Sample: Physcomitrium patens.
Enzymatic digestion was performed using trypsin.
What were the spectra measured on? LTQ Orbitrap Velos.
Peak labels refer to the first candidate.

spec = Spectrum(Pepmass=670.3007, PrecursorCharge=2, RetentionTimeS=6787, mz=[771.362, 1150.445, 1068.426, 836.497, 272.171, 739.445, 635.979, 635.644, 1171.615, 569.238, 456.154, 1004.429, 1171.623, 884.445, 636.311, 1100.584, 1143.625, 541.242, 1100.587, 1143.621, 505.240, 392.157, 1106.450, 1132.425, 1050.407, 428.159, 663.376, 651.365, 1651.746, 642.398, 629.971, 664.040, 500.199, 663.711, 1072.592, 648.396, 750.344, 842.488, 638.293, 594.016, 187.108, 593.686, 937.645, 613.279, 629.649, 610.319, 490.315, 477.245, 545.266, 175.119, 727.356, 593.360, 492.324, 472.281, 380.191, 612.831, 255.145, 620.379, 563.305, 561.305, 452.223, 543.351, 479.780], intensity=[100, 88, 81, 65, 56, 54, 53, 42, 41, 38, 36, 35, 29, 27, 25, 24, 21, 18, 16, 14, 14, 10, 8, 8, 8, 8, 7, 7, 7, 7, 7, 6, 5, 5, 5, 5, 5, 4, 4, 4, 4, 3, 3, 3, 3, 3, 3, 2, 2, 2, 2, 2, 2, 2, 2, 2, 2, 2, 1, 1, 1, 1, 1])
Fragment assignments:
- 175.119: y1
- 272.171: y2
- 545.266: y5
- 771.362: y7
- 884.445: y8
- 456.154: b3
- 569.238: b4
- 1068.426: b9
- 255.145: y2-NH3
- 392.157: b3-CH4SO
- 505.240: b4-CH4SO
- 1004.429: b9-CH4SO
- 428.159: a3
- 541.242: a4
- 380.191: internal EHL
- 477.245: internal EHLP
- 500.199: internal PEGTD
Putative IDs:
1. [Acetyl]-M[Oxidation]EHLPEGTDPR (prob. 99%)
Calculated monoisotopic mass: 1338.5874 Da | Explained intensity: 42% | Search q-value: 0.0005 | Organism: Physcomitrium patens | Residues whose order the peaks leave open: M1-H3, P5-E6, G7-D9